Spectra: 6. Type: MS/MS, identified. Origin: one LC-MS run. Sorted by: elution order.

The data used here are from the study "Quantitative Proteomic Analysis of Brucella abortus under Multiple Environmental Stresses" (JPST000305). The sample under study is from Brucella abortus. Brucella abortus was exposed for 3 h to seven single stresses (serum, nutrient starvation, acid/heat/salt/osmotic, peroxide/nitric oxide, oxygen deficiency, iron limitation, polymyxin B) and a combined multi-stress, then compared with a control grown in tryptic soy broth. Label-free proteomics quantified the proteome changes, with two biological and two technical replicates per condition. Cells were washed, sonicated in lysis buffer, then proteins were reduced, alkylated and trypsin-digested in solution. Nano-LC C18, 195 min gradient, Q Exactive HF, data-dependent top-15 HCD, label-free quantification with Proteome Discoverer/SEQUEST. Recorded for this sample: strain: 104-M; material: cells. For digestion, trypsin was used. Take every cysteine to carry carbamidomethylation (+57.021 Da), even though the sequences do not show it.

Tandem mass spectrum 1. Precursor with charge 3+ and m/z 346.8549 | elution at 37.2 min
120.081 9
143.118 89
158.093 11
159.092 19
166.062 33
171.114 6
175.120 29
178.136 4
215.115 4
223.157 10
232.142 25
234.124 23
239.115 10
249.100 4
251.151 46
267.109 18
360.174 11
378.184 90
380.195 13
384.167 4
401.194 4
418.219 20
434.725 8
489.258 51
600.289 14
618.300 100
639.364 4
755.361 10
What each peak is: 175.12 -> y1 +R, 232.14 -> y2 +G, 418.22 -> y3 +W, 489.26 -> y4 +A, 618.30 -> y5 +E, 755.36 -> y6 +H, 378.18 -> y6 2+, 434.73 -> y7 2+ +I, 171.11 -> b2 +GL, 158.09 -> y1-NH3, 215.12 -> y2-NH3, 401.19 -> y3-NH3, 600.29 -> y5-H2O, 143.12 -> a2, 223.16 -> internal IH-CO, 239.12 -> internal HE-CO, 249.10 -> internal HE-H2O, 251.15 -> internal IH, 267.11 -> internal HE, 380.20 -> internal IHE, 159.09 -> imm W
Likeliest peptide: GLIHEAWGR 99%
PTMs: none
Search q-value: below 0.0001
Protein match: RepA, replication protein RepA (repA, Q576C7)
Organism: Brucella abortus
Residues the ladder does not order: G1-L2

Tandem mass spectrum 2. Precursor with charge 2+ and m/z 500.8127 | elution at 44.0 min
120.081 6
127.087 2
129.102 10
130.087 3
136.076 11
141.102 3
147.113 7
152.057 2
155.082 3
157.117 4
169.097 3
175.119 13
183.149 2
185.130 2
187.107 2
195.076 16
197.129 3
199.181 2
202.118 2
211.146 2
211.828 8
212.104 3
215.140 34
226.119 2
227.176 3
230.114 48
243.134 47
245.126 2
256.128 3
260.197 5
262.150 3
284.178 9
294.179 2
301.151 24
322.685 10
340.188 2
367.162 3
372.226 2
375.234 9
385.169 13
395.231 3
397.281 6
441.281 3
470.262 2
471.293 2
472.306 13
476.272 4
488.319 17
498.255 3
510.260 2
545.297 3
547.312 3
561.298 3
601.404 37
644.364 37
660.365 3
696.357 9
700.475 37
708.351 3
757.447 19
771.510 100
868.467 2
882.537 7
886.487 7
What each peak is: 175.12 -> y1 +R, 262.15 -> y2 +S, 375.23 -> y3 +L, 488.32 -> y4 +L, 601.40 -> y5 +I, 700.48 -> y6 +V, 771.51 -> y7 +A, 230.11 -> b2 +TQ, 301.15 -> b3 +A, 245.13 -> y2-NH3, 471.29 -> y4-NH3, 882.54 -> y8-NH3, 441.28 -> y8-H2O 2+, 212.10 -> b2-H2O, 202.12 -> a2, 199.18 -> internal IL-CO, 227.18 -> internal IL, 397.28 -> internal AVIL
Likeliest peptide: TQAVILLSR 99%
PTMs: none
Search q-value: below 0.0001
Protein match: Flagellar transcriptional regulator FtcR (BruAb1_0341, Q57F43)
Organism: Brucella abortus
Residues the ladder does not order: T1-Q2

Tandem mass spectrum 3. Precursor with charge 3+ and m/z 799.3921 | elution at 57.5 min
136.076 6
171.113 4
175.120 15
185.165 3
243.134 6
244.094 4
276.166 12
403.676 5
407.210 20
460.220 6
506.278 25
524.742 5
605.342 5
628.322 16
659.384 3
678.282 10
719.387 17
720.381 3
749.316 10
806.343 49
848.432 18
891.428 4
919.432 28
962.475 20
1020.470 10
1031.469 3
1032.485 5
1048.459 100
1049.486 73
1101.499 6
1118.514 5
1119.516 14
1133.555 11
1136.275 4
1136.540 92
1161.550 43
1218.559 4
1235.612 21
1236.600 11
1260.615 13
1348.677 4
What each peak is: 175.12 -> y1 +R, 276.17 -> y2 +T, 407.21 -> y3 +M, 506.28 -> y4 +V, 605.34 -> y5 +V, 719.39 -> y6 +N, 848.43 -> y7 +E, 962.48 -> y8 +N, 1049.49 -> y9 +S, 1136.54 -> y10 +S, 1235.61 -> y11 +V, 1348.68 -> y12 +L, 678.28 -> b5, 749.32 -> b6 +A, 806.34 -> b7 +G, 403.68 -> b7 2+, 919.43 -> b8 +L, 460.22 -> b8 2+, 1048.46 -> b9 +E, 524.74 -> b9 2+, 1161.55 -> b10 +L, 1260.62 -> b11 +V, 1032.49 -> y9-NH3, 1118.51 -> y10-H2O, 1119.52 -> y10-NH3, 1218.56 -> y11-NH3, 891.43 -> a8, 1020.47 -> a9, 1133.56 -> a10, 171.11 -> internal GL, 243.13 -> internal LE, 244.09 -> internal NE, 136.08 -> imm Y
Likeliest peptide: RNDYEAGLELVSSNENVVMTR 99%
PTMs: none
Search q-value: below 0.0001
Protein match: Histidinol-phosphate aminotransferase (hisC, Q57AR7)
Organism: Brucella abortus
Residues the ladder does not order: R1-E5

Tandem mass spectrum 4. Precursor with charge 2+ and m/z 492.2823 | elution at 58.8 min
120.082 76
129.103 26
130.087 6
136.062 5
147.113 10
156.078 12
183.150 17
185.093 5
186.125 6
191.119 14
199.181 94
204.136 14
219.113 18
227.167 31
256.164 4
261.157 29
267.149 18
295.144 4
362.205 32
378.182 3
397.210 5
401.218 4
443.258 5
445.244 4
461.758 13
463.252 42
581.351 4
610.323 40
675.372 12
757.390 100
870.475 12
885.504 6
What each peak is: 147.11 -> y1 +K, 204.14 -> y2 +G, 261.16 -> y3 +G, 362.21 -> y4 +T, 463.25 -> y5 +T, 610.32 -> y6 +F, 757.39 -> y7 +F, 870.48 -> y8 +L, 129.10 -> y1-H2O, 130.09 -> y1-NH3, 186.13 -> y2-H2O, 445.24 -> y5-H2O, 199.18 -> a2, 267.15 -> internal FF-CO, 295.14 -> internal FF, 120.08 -> imm F
Likeliest peptide: LLFFTTGGK 99%
PTMs: none
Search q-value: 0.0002
Protein match: DNA topoisomerase 4 subunit A (parC, Q57DZ5)
Organism: Brucella abortus
Residues the ladder does not order: none

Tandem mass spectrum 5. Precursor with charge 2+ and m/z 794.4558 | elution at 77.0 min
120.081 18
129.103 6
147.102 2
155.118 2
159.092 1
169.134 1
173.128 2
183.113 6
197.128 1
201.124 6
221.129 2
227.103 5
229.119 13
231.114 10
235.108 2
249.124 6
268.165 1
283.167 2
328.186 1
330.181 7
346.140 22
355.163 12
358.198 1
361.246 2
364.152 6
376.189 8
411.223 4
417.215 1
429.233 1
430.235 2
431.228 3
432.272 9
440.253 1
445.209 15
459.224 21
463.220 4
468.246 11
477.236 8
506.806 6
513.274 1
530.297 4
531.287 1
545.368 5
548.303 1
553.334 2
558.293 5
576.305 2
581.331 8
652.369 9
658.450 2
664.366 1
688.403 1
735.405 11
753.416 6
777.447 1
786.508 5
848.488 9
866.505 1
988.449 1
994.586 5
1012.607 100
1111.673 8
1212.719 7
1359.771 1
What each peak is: 361.25 -> y3 +TIK, 545.37 -> y5 +LA, 658.45 -> y6 +L, 786.51 -> y7 +Q, 1012.61 -> y9 +PE, 506.81 -> y9 2+, 1111.67 -> y10 +V, 1212.72 -> y11 +T, 229.12 -> b2 +ID, 376.19 -> b3 +F, 477.24 -> b4 +T, 576.31 -> b5 +V, 129.10 -> y1-H2O, 994.59 -> y9-H2O, 459.22 -> b4-H2O, 558.29 -> b5-H2O, 201.12 -> a2, 169.13 -> internal VP-CO, 197.13 -> internal VP, 221.13 -> internal FT-CO, 227.10 -> internal PE, 231.11 -> internal FT-H2O, 249.12 -> internal FT, 346.14 -> internal DFT-H2O, 355.16 -> internal PEQ, 364.15 -> internal DFT, 463.22 -> internal DFTV, 468.25 -> internal PEQL, 581.33 -> internal PEQLL, 652.37 -> internal PEQLLA, 120.08 -> imm F
Likeliest peptide: IDFTVPEQLLATIK 99%
PTMs: none
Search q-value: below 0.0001
Protein match: Uncharacterized protein (BruAb1_1095, Q57D48)
Organism: Brucella abortus
Residues the ladder does not order: I1-D2, P6-E7, L10-A11, T12-K14

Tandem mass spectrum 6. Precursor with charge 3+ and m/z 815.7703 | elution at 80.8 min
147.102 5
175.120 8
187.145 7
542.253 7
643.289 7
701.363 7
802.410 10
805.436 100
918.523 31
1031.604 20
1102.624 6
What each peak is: 175.12 -> y1 +R, 805.44 -> y6, 918.52 -> y7 +L, 1031.60 -> y8 +I, 1102.62 -> y9 +A, 701.36 -> b7, 802.41 -> b8 +T, 187.15 -> a2
Likeliest peptide: TLQGMGITPETVDAILPAYLWR 90%
PTMs: none
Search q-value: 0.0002
Protein match: NADH-ubiquinone oxidoreductase 39 kd subunit (BAB2_1002, Q2YJP7)
Organism: Brucella abortus
Residues the ladder does not order: T1-I7, P9-D13, P17-W21